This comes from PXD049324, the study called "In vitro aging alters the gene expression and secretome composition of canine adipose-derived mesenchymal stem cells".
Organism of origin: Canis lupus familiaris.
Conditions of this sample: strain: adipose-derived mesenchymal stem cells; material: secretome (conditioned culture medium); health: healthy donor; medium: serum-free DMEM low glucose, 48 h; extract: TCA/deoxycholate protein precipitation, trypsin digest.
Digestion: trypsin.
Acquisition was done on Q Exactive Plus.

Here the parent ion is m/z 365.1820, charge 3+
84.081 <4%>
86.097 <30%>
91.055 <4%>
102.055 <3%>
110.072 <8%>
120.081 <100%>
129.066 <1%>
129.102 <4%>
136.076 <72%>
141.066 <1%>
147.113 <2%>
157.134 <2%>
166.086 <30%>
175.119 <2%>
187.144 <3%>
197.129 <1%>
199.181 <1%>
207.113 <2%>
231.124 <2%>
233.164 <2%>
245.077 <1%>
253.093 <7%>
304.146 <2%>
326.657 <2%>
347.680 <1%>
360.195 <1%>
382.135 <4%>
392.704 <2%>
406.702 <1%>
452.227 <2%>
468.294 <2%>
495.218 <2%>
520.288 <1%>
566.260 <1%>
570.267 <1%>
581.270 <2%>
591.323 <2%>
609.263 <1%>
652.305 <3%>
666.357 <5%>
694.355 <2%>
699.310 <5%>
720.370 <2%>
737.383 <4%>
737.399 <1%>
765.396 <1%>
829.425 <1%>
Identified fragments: y1 +F = 166.086; b4 = 452.227; b5 +E = 581.270; b6 +L = 694.355; b6^2 = 347.680; b7 +A = 765.396; a6 = 666.357; a7 = 737.399; internal-DE = 245.077; internal-HD = 253.093; internal-HDE = 382.135; internal-HDEL = 495.218; immonium K-NH3 = 84.081; immonium L/I = 86.097; immonium E = 102.055; immonium H = 110.072; immonium F = 120.081; immonium Y = 136.076
Top hit: AKHDELAYF
ID confidence: confident
Molecular formula: C51H72N12O15
Calculated mass: 1092.5240 Da
Mass error: +0.1 ppm
Matched intensity: 83%
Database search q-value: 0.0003
Source protein: Cystatin B (CSTB, A0A8C0PP51)
Observed mass: 1092.524 Da
Stretches of unproven order: A1-D4